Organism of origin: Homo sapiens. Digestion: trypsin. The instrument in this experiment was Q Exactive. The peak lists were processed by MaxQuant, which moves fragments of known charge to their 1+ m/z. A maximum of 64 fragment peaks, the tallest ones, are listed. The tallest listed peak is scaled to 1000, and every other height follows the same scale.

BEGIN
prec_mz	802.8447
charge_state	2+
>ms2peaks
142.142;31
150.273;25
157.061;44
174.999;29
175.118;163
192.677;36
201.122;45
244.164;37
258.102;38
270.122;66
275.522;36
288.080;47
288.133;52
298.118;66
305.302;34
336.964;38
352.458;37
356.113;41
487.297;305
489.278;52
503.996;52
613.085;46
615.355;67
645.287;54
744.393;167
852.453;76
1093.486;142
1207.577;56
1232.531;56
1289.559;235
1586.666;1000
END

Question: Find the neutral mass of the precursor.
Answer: It is 1603.675 Da, since (m/z − 1.00728) × 2 gives that value.

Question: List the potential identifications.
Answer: EWGDDEEEQPSKR (99%)

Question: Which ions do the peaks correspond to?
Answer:
y1+	175.118
GDD internal	288.080
a2+	288.133
b2-H2O+	298.118
y4+	487.297
y5+	615.355
y11++	645.287
y6+	744.393
y10+	1232.531
y11+	1289.559

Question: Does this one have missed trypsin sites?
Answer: 1, on the C-terminal side of K12.

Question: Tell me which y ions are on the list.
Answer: y1, y4, y5, y6, y10 and y11.

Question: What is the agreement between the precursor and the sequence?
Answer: Compared with the calculated m/z (802.8448), the error amounts to -0.1 ppm.

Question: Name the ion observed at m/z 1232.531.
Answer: m/z 1232.531 = y10+; the last 10 residues (DDEEEQPSKR), charge 1+.